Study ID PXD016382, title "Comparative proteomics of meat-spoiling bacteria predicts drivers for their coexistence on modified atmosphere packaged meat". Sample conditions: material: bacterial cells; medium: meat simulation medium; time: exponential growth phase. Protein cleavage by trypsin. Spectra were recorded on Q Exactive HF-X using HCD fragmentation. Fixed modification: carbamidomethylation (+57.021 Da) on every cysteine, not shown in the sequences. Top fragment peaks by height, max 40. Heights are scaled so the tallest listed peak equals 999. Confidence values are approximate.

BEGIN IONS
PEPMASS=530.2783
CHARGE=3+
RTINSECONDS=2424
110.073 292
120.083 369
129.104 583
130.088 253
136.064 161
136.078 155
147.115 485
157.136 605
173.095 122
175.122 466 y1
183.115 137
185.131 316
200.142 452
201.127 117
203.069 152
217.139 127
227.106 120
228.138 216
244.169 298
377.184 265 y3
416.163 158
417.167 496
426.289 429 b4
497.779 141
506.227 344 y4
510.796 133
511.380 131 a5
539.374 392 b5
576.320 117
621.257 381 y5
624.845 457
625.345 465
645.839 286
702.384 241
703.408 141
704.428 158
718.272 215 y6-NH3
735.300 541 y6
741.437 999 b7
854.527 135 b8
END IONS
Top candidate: RIVGISDLNDESDR
Match confidence: high, 99%
Molecular formula: C64H109N21O26
Monoisotopic mass: 1587.7853 Da
Precursor neutral mass: 1587.813 Da
Order not shown by the fragments: R1-G4, S6-D7, S12-D13